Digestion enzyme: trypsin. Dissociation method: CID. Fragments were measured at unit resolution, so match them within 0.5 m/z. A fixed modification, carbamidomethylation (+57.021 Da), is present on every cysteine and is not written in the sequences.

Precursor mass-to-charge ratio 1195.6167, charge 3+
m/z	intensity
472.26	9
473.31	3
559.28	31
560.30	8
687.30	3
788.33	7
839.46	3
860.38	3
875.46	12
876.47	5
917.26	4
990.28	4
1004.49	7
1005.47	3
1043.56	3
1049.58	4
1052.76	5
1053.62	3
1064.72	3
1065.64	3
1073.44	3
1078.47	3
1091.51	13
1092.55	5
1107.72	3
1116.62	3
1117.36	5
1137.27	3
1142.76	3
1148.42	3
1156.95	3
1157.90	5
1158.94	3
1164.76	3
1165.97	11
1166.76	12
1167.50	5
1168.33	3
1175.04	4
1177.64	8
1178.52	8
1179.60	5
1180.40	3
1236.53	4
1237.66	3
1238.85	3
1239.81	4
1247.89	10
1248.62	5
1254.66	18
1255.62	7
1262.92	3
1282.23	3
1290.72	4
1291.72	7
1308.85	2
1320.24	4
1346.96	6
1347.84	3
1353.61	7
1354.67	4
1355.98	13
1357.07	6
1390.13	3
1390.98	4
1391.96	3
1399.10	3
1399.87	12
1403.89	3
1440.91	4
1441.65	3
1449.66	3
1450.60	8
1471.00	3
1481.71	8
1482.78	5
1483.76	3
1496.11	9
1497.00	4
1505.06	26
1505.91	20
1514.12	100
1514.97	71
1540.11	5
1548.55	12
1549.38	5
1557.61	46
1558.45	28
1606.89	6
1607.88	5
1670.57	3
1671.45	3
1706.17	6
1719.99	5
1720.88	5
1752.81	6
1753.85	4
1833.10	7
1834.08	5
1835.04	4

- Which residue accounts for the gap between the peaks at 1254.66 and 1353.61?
  The step is 98.95; valine (V) has residue mass 99.07 and matches it.

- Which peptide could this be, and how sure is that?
  SLQDALQTLLAHTTLLLGDVQVYSESTQSPEAR
Match confidence: confident

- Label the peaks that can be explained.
  472.26 is y(4), 559.28 is y(5), 687.30 is y(6), 788.33 is y(7), 875.46 is y(8), 1004.49 is y(9), 1091.51 is y(10), 1254.66 is y(11), 1353.61 is y(12), 1481.71 is y(13), 1752.81 is y(16), 1291.72 is b(12), 1606.89 is b(15), 1719.99 is b(16), 1833.10 is b(17), 1052.76 is b(20)++, 1116.62 is b(21)++, 1247.89 is b(23)++, 1355.98 is b(25)++, 1514.12 is b(28)++, 1557.61 is b(29)++, 1236.53 is y(11)-H2O, 839.46 is b(8)-H2O, 1505.06 is b(28)-H2O++, 1548.55 is b(29)-H2O++, 473.31 is y(4) isotope, 560.30 is y(5) isotope, 876.47 is y(8) isotope, 1005.47 is y(9) isotope, 1092.55 is y(10) isotope, 1237.66 is y(11)-H2O isotope, 1255.62 is y(11) isotope, 1354.67 is y(12) isotope, 1482.78 is y(13) isotope, 1607.88 is b(15) isotope, 1720.88 is b(16) isotope, 1753.85 is y(16) isotope, 1834.08 is b(17) isotope

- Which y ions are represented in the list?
  y4, y5, y6, y7, y8, y9, y10, y11, y12, y13 and y16.

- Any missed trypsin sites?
  It has none.

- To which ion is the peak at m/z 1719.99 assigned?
  At m/z 1719.99: b(16), corresponding to the first 16 residues (SLQDALQTLLAHTTLL), charge 1+.